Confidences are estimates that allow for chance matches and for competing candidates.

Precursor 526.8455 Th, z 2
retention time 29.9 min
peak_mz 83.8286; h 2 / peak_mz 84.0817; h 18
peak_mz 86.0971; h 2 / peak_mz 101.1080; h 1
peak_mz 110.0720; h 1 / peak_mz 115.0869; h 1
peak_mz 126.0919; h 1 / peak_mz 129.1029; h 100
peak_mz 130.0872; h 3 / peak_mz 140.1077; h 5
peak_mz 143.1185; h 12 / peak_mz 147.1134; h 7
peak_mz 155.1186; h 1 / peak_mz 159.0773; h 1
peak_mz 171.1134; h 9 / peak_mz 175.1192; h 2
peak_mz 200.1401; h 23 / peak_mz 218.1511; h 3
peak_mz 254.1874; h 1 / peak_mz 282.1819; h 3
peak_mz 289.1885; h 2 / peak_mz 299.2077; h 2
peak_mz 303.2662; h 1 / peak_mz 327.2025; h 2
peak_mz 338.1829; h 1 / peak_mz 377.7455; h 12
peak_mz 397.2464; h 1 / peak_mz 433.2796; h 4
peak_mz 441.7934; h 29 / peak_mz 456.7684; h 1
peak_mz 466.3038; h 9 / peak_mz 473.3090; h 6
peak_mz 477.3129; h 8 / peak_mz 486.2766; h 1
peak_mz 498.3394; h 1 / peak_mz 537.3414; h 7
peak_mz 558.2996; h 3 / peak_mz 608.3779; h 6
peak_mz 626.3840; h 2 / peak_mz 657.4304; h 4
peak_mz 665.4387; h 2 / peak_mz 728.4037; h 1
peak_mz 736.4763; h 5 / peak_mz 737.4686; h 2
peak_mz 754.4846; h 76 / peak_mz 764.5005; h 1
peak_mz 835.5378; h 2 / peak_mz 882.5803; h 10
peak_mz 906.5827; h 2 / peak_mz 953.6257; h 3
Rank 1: VAKPK(prop)K(prop)AAK
Estimated probability: 90%
Could also be: none found
Mods: propionylation on K5 and propionylation on K6 | Chemical formula: C49H89N13O12 | Calculated monoisotopic mass: 1051.6754 Da | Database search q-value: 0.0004 | Source protein: Histone H1.2 (H1-2, P16403) | Species: Homo sapiens | Measured neutral mass: 1051.676 Da | Residues whose order the peaks leave open: none
Annotated peaks: 147.1134 is y1, 218.1511 is y2, 289.1885 is y3, 473.3090 is y4, 657.4304 is y5, 754.4846 is y6, 377.7455 is y6^2, 882.5803 is y7, 441.7934 is y7^2, 953.6257 is y8, 477.3129 is y8^2, 171.1134 is b2, 299.2077 is b3, 764.5005 is b6, 835.5378 is b7, 906.5827 is b8, 129.1029 is y1-H2O, 130.0872 is y1-NH3, 200.1401 is y2-H2O, 433.2796 is y7-NH3^2, 282.1819 is b3-NH3, 143.1185 is a2, 327.2025 is int K(prop)AA, 466.3038 is int PK(prop)K(prop), 537.3414 is int PK(prop)K(prop)A, 608.3779 is int PK(prop)K(prop)AA, 84.0817 is imm K-NH3, 101.1080 is imm K

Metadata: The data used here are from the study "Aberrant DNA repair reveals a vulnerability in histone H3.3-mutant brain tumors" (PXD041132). organism=Homo sapiens. Experimental condition: strain: U2OS; material: cells (histone gel bands from total extract). The proteins underwent trypsin digestion. The peptide ions were fragmented by HCD; the mass spectrometer was Q Exactive HF.